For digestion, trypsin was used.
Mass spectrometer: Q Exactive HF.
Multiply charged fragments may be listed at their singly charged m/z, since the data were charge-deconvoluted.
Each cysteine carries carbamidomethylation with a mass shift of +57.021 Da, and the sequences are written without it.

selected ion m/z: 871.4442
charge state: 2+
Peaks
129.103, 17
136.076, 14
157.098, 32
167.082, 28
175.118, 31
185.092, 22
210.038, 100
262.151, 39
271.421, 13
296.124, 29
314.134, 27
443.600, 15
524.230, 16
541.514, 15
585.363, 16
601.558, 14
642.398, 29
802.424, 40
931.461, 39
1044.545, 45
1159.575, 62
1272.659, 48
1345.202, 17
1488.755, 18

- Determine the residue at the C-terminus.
  Arginine [R].

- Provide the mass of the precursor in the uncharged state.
  The value is 1740.874 Da, the product of (m/z − 1.00728) and 2.

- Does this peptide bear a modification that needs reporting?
  Modifications to report: none.

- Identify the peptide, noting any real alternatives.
  VGPSELDLECGPLISR (0.99)

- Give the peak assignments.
  m/z 129.103: a(2)
m/z 157.098: b(2)
m/z 167.082: int. PS-H2O
m/z 175.118: y(1)
m/z 185.092: int. PS
m/z 262.151: y(2)
m/z 296.124: int. PSE-H2O
m/z 314.134: int. PSE
m/z 585.363: y(5)
m/z 642.398: y(6)
m/z 802.424: y(7)
m/z 931.461: y(8)
m/z 1044.545: y(9)
m/z 1159.575: y(10)
m/z 1272.659: y(11)
m/z 1488.755: y(13)

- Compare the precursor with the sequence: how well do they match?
  Computed m/z 871.4431, giving +1.3 ppm error.

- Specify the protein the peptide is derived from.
  Aldehyde dehydrogenase family protein (H16_A0745, Q0KDM8), residues 310 to 325.